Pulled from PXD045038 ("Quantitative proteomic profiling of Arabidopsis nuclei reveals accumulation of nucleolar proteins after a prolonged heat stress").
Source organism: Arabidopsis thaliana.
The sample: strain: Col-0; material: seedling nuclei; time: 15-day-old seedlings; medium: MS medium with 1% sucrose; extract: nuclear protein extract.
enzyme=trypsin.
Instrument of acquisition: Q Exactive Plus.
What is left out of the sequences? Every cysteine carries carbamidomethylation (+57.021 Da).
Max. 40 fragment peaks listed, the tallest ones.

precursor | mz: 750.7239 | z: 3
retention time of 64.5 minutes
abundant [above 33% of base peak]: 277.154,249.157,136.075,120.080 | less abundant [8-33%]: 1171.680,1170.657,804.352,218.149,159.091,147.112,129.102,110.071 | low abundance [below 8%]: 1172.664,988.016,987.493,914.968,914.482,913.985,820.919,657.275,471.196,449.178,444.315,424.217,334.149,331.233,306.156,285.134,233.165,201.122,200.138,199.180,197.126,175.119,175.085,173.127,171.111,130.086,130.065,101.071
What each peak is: imm H at 110.071, imm F at 120.080, y_1-H2O+ at 129.102, y_1-NH3+ at 130.086, imm Y at 136.075, y_1+ at 147.112, imm W at 159.091, y_2-H2O+ at 200.138, y_2-NH3+ at 201.122, y_2+ at 218.149, a_2+ at 249.157, b_2+ at 277.154, int(FH) at 285.134, y_3+ at 331.233, b_3+ at 424.217, y_4+ at 444.315, int(FWD) at 449.178, int(DAFH) at 471.196, y_17++ at 987.493, y_11+ at 1170.657
Rank 1: YLFWDAFHPTETANILLAK, very likely, 90%
PTMs: none
Precursor mass error: -1.0 ppm
Explained intensity: 78%
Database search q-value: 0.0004
Measured neutral mass: 2249.150 Da
Residues the ladder does not order: Y1-L2, W4-H8, P9-I15